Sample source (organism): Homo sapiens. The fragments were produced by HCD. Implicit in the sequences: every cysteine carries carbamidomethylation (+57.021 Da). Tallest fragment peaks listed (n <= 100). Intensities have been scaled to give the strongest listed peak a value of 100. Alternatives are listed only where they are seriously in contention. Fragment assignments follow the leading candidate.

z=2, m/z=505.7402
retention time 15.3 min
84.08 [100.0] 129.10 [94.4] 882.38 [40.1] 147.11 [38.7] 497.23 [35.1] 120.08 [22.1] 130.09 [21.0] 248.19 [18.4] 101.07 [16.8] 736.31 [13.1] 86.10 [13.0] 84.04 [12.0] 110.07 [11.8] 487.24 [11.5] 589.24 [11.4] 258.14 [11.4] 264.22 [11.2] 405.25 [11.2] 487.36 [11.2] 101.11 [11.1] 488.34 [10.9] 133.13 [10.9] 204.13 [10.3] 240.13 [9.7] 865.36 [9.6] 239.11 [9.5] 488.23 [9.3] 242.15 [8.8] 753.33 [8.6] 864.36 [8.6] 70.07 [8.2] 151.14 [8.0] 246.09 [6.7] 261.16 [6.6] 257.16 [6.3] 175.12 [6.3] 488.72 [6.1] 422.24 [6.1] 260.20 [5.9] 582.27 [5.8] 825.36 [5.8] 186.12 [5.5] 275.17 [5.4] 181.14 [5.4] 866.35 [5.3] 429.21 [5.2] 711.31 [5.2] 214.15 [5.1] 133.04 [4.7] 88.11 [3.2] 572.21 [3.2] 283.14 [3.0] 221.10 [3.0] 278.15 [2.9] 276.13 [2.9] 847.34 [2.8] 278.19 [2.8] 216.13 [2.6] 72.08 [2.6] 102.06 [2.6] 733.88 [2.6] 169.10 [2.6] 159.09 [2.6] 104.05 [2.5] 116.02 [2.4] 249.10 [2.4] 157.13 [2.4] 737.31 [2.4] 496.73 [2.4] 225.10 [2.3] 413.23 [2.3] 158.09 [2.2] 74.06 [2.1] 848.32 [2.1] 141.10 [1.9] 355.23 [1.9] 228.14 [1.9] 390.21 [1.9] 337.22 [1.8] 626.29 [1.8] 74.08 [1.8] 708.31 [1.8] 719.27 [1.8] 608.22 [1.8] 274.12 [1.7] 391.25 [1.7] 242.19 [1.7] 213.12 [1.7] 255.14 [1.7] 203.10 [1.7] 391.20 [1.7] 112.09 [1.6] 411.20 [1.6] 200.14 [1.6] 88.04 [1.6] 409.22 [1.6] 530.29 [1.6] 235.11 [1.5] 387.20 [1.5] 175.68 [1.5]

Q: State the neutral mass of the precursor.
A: 1009.466 Da, from (m/z − 1.00728) × 2.

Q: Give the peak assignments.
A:
84.04 → immonium E-H2O
84.08 → immonium K-NH3
101.07 → immonium Q
101.11 → a1
102.06 → immonium E
120.08 → immonium F
129.10 → y1-H2O
130.09 → y1-NH3
133.04 → immonium C(cam)
147.11 → y1
169.10 → b2-NH3
186.12 → b2
257.16 → y2-H2O
258.14 → y2-NH3
275.17 → y2
283.14 → b3-NH3
411.20 → b4-H2O
422.24 → y3
429.21 → b4
496.73 → precursor-H2O++
497.23 → precursor-NH3++
572.21 → b5-NH3
582.27 → y4
589.24 → b5
708.31 → a6
711.31 → y5
719.27 → b6-NH3
736.31 → b6
825.36 → y6
847.34 → b7-NH3
864.36 → b7
882.38 → y7

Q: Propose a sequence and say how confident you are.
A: KGNECFQK
Match confidence: firm

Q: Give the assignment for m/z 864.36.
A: Identity of m/z 864.36: b7 - the first 7 residues (KGNECFQ), charge 1+.

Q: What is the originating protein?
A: Stress-induced-phosphoprotein 1 (STIP1, P31948), residues 366 to 373.

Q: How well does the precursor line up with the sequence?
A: The theoretical value, m/z 505.7398, yields a relative error of +0.7 ppm.

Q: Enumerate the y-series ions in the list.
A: y1, y2, y3, y4, y5, y6 and y7.